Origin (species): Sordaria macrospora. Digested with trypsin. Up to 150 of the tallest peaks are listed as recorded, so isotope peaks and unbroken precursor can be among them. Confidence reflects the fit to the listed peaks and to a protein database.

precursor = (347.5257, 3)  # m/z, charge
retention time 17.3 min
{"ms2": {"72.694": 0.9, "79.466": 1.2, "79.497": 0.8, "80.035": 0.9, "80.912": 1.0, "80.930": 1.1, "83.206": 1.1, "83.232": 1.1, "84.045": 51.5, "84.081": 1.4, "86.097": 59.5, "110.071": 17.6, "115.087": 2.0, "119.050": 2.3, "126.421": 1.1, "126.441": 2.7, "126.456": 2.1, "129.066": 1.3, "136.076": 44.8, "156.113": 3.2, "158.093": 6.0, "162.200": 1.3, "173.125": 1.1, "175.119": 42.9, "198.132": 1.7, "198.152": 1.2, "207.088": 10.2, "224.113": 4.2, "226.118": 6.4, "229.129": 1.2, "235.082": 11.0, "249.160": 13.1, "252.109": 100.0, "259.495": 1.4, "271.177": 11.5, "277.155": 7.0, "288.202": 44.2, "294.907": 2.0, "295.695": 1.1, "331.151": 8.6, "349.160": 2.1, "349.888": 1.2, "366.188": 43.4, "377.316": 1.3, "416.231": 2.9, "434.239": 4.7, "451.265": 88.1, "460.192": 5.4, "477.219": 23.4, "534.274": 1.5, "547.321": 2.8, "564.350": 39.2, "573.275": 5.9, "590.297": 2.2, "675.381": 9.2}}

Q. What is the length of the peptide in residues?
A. It has 8 residues.

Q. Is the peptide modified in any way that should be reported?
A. Nope.

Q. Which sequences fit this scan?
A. HNPQLYLR
Match confidence: 0.99

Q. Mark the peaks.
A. 252.109 [b2]; 451.265 [y3]; 86.097 [imm. L/I]; 84.045 [imm. Q-NH3]; 136.076 [imm. Y]; 288.202 [y2]; 175.119 [y1]; 564.350 [y4]; 477.219 [b4]; 110.071 [imm. H]; 249.160 [internal-LY-CO]; 271.177 [y2-NH3]; 235.082 [b2-NH3]; 675.381 [y5-NH3]; 331.151 [b3-H2O]; 277.155 [internal-LY]; 226.118 [internal-PQ]; 158.093 [y1-NH3]; 573.275 [b5-NH3]; 460.192 [b4-NH3]; 434.239 [y3-NH3]; 224.113 [a2]; 547.321 [y4-NH3]; 590.297 [b5]; 349.160 [b3]

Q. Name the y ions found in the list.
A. y1, y2, y3 and y4.

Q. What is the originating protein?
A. Phosphatidylserine decarboxylase proenzyme 2 (PSD2, A0A8S9A5E1), residues 458 to 465.

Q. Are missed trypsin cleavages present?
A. It has none.

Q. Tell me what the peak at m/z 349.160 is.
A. The peak at m/z 349.160 belongs to b3, i.e. the first 3 residues (HNP), charge 1+.